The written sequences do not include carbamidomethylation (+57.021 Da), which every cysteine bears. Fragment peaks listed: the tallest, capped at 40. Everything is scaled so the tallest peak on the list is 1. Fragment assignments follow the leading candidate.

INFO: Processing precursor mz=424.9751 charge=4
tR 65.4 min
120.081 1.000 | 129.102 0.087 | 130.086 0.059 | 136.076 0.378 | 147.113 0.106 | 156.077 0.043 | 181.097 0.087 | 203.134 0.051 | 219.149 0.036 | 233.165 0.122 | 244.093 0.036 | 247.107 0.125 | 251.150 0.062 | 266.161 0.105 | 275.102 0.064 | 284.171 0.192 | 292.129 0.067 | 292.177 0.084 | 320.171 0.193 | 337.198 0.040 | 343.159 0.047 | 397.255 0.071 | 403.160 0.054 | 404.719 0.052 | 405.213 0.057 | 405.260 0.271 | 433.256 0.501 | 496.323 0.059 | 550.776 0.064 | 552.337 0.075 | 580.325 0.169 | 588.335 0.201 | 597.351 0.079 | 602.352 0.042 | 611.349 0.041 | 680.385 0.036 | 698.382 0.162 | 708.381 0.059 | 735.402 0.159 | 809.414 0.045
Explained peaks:
- 120.08: F immonium
- 433.26: b3
- 136.08: Y immonium
- 405.26: a3
- 320.17: b2
- 284.17: y2
- 580.33: b4
- 698.38: y6
- 147.11: y1
- 266.16: y2-H2O
- 129.10: y1-H2O
- 292.18: a2
- 397.26: y3
- 292.13: int(QY)
- 550.78: y9-NH3++
- 251.15: int(IH)
- 130.09: y1-NH3
- 708.38: b5
- 496.32: y4
- 405.21: y7-NH3++
- 404.72: y7-H2O++
- 809.41: y7-NH3
- 611.35: y5
- 680.39: a5
Suggested sequence: RYIFQYQSDVIHK (confident, 99%)
Mods: none
Molecular formula: C79H117N21O21
Precursor mass error: -1.2 ppm
Matched intensity: 76%
Cleavages seen: 10 of 12
Neutral mass: 1695.871 Da
Residues whose order the peaks leave open: R1-Y2, Y6-Q7

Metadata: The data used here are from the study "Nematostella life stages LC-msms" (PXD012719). The biological source of the sample is Nematostella vectensis. Digestion enzyme: trypsin. Mass spectrometer Q Exactive, fragmentation HCD.